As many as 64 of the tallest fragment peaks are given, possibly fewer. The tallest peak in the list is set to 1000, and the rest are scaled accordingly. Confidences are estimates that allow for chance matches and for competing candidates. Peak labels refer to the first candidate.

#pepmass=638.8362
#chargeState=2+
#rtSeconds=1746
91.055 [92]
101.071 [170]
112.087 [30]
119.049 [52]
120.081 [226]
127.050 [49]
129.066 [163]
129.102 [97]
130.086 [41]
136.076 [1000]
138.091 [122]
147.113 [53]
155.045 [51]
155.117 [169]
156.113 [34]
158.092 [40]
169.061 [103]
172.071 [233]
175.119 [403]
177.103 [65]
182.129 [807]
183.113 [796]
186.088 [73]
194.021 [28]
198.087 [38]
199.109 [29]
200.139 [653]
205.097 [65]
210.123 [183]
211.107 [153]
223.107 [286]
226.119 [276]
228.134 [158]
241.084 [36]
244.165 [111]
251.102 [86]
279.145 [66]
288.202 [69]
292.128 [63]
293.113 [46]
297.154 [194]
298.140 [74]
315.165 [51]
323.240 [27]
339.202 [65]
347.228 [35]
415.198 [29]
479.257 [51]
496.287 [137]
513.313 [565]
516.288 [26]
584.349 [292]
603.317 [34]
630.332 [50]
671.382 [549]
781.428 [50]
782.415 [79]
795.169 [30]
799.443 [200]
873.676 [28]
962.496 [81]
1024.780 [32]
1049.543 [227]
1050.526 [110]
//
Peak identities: 175.119: y1; 288.202: y2; 513.313: y4; 584.349: y5; 671.382: y6; 799.443: y7; 962.496: y8; 1049.543: y9; 228.134: b2; 315.165: b3; 158.092: y1-NH3; 496.287: y4-NH3; 781.428: y7-H2O; 782.415: y7-NH3; 210.123: b2-H2O; 211.107: b2-NH3; 297.154: b3-H2O; 298.140: b3-NH3; 101.071: a1; 200.139: a2; 223.107: int(SY-CO); 226.119: int(PQ); 251.102: int(SY); 292.128: int(YQ); 339.202: int(PQI); 112.087: R-NH3 immonium; 136.076: Y immonium
Suggested sequence: QVSYQSAPQIR (99%)
PTMs: none
Monoisotopic mass: 1275.6571 Da
Share of listed intensity explained: 60%
Precursor neutral mass: 1275.658 Da
Order not fixed by the main ion series: Q1-V2, P8-Q9

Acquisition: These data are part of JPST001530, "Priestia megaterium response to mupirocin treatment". The sample material stems from Priestia megaterium NBRC 15308 = ATCC 14581. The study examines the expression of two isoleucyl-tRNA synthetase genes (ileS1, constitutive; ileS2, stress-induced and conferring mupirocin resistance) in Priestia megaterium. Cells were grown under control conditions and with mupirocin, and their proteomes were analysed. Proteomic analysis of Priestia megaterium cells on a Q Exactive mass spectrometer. Recorded for this sample: strain: NBRC 15308 (ATCC 14581). The sample was digested using trypsin. MS used: Q Exactive.